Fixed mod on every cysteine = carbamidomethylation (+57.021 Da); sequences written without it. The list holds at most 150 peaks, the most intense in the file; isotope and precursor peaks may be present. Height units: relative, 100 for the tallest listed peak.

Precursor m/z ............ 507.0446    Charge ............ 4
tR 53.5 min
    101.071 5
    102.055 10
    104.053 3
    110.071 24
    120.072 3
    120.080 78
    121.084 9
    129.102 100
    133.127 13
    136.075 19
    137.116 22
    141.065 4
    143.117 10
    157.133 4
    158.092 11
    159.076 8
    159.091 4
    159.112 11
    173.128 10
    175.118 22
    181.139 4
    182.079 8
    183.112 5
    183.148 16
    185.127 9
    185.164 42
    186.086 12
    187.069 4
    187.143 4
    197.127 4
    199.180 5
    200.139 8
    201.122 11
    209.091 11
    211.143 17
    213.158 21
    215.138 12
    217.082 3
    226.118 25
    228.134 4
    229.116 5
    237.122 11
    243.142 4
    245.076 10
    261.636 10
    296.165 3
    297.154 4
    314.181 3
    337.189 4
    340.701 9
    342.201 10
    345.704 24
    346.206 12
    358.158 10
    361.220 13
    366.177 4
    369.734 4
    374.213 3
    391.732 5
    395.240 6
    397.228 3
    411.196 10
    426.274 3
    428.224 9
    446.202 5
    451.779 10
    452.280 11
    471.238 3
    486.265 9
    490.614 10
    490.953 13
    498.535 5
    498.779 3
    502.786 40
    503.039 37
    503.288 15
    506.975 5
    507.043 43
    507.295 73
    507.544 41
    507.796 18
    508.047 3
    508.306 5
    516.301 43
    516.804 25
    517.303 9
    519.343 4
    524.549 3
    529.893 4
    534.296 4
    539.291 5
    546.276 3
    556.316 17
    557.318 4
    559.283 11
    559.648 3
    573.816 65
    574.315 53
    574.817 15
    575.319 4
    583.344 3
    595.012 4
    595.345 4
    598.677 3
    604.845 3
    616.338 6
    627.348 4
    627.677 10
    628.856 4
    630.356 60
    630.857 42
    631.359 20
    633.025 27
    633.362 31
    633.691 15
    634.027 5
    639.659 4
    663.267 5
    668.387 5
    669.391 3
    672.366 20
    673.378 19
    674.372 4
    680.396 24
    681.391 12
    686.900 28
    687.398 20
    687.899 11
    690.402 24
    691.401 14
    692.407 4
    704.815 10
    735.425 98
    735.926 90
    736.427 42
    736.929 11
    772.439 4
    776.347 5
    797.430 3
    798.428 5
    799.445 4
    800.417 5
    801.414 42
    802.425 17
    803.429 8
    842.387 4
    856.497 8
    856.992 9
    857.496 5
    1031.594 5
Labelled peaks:
mz,ion
175.118,y1 +R
690.402,y5
345.704,y5++
395.240,y6++ +V
451.779,y7++ +I
1031.594,y8 +E
516.301,y8++
573.816,y9++ +D
630.356,y10++ +L
686.900,y11++ +L
735.425,y12++ +P
490.614,y12+++
856.497,y14++ +NK
595.012,y15+++ +A
633.025,y16+++ +N
243.142,b2 +KN
314.181,b3 +A
428.224,b4 +N
556.316,b5 +K
668.387,b12++
158.092,y1-NH3
673.378,y5-NH3
337.189,y5-NH3++
772.439,y6-NH3
226.118,b2-NH3
297.154,b3-NH3
411.196,b4-NH3
539.291,b5-NH3
502.786,prec-NH3++++
507.043,prec++++
183.148,int(PL-CO)
185.164,int(IV-CO)
186.086,int(NA)
197.127,int(VP)
201.122,int(LD-CO)
211.143,int(PL)
213.158,int(IV)
217.082,int(DE-CO)
229.116,int(LD)
245.076,int(DE)
342.201,int(LLD)
358.158,int(LDE)
102.055,immonium E
136.075,immonium Y
346.206,y5++ M+1
452.280,y7++ M+1
490.953,y12+++ M+1
503.039,prec-NH3++++ M+1
503.288,prec-NH3++++ M+2
507.295,prec++++ M+1
507.544,prec++++ M+2
507.796,prec++++ M+3
516.804,y8++ M+1
517.303,y8++ M+2
557.318,b5 M+1
574.315,y9++ M+1
574.817,y9++ M+2
575.319,y9++ M+3
595.345,y15+++ M+1
630.857,y10++ M+1
631.359,y10++ M+2
633.362,y16+++ M+1
633.691,y16+++ M+2
634.027,y16+++ M+3
687.398,y11++ M+1
687.899,y11++ M+2
691.401,y5 M+1
692.407,y5 M+2
735.926,y12++ M+1
736.427,y12++ M+2
736.929,y12++ M+3
856.992,y14++ M+1
857.496,y14++ M+2
Top hit: KNANKPLLDEIVPVYRR
Confidence: 99%
Other contenders: none close
Chemical formula: C91H153N27O25
Calculated monoisotopic mass: 2024.1531 Da
Mass error: -1.9 ppm
Backbone bonds with an ion: 13 of 16
Species: Homo sapiens
Precursor neutral mass: 2024.149 Da
Order not fixed by the main ion series: P13-R16

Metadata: Sample origin: Homo sapiens. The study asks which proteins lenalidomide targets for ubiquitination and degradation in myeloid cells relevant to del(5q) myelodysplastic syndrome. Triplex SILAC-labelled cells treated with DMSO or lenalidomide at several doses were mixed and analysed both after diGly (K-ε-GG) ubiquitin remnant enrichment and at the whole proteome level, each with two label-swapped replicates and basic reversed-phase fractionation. Recorded for this sample: extract: whole proteome; method: triplex SILAC (light/medium/heavy), basic reversed-phase fractionation, Q Exactive; silac mix: light lenalidomide 1 uM, medium lenalidomide 10 uM, heavy DMSO; fraction: 17. The proteins underwent trypsin digestion. MS2 fragmentation method: HCD.